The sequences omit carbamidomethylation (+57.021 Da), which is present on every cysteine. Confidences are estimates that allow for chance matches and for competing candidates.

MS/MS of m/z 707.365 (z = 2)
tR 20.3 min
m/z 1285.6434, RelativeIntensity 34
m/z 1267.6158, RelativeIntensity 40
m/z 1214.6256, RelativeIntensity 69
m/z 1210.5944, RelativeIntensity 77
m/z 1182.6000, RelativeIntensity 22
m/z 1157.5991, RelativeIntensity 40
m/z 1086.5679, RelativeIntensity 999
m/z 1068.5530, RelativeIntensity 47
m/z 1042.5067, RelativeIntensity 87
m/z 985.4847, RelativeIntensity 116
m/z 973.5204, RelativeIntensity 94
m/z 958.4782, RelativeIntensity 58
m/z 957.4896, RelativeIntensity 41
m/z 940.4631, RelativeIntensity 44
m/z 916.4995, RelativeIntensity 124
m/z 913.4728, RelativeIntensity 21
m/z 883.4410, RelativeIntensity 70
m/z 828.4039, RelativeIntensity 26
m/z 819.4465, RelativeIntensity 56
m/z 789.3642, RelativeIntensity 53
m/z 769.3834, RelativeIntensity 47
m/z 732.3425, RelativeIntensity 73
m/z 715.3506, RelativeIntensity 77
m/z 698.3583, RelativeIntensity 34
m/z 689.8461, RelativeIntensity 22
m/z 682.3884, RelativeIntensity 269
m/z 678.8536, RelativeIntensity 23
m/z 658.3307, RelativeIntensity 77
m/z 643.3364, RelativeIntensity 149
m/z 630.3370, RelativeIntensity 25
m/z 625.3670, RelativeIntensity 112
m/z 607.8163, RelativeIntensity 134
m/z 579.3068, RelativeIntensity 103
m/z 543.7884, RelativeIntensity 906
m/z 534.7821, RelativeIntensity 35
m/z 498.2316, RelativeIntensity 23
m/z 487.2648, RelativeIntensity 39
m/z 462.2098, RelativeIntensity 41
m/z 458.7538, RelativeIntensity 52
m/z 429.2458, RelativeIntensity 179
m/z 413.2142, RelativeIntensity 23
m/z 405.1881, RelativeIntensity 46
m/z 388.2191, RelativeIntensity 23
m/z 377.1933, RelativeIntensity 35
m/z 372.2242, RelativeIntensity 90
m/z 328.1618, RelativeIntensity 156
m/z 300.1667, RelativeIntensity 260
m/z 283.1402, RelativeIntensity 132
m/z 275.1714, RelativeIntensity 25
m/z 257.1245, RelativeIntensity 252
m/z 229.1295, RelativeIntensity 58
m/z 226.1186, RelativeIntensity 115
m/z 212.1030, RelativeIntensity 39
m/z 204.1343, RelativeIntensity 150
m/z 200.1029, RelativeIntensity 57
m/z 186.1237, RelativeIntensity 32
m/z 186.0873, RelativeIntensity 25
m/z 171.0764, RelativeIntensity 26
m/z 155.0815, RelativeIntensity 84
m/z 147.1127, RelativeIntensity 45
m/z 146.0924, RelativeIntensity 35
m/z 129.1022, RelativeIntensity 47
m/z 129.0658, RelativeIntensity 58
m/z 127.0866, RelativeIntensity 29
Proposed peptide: QAGLRDAGYTPHK (90%)
Chemical formula: C61H96N20O19; Calculated monoisotopic mass: 1412.7161 Da; Intensity explained: 16%; Bonds covered: 4 of 12; From protein: Putative monooxygenase p33MONOX (KIAA1191, Q96A73); Taxon: Homo sapiens; Order taken from the database: L4-H12
Matched peaks: 129.1022 = y_1-H2O, 147.1127 = y_1, 200.1029 = b_2, 229.1295 = a_3, 257.1245 = b_3, 579.3068 = y_10²⁺, 607.8163 = y_11²⁺, 643.3364 = y_12²⁺, 698.3583 = precursor-H2O²⁺, 1157.5991 = y_10, 1214.6256 = y_11, 1267.6158 = b_12

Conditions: This sample is of Homo sapiens origin. The protease used was trypsin. Fragment spectra were generated by HCD and measured on Orbitrap Fusion Lumos.